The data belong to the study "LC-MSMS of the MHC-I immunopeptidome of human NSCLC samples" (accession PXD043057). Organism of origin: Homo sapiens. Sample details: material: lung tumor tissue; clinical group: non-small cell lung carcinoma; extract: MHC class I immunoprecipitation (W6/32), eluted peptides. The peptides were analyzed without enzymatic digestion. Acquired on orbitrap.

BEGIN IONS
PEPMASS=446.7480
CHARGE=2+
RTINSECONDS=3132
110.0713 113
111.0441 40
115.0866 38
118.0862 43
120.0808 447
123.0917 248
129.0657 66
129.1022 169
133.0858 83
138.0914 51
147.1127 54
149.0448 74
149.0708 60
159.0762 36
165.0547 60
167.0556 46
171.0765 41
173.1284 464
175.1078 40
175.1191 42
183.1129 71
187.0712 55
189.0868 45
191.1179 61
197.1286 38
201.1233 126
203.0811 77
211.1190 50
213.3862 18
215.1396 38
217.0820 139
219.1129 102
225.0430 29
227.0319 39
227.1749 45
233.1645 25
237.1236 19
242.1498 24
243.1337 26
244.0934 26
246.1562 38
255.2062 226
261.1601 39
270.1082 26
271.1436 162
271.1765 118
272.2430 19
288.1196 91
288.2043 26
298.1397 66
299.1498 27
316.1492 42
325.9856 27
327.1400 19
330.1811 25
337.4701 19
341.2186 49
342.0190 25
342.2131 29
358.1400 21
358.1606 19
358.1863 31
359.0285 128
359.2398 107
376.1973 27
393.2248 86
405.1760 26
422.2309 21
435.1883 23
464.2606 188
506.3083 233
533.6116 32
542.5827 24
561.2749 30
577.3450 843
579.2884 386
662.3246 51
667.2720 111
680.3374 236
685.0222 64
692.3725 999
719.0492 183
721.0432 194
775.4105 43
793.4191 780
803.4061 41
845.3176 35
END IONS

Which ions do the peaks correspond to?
{"y6": 692.3725, "y5": 577.3450, "y7": 793.4191, "a2": 173.1284, "imm(F)": 120.0808, "y4": 506.3083, "internal TD": 217.0820, "b2": 201.1233, "y2-17": 271.1765, "y3": 359.2398, "internal AF": 219.1129, "internal TDA": 288.1196, "b2-18": 183.1129, "b3-18": 298.1397, "internal AF-28": 191.1179, "internal DA": 187.0712, "internal TD-28": 189.0868, "y7-18": 775.4105, "b3": 316.1492, "internal DA-28": 159.0762, "y3-17": 342.2131, "internal DAFA": 405.1760, "y2": 288.2043, "internal TDA-18": 270.1082, "internal TDAF": 435.1883}

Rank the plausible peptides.
VTDAFARL
Confidence in the match: 99%

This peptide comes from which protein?
Aftiphilin (AFTPH, Q6ULP2), residues 869 to 876.

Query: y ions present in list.
y2, y3, y4, y5, y6 and y7.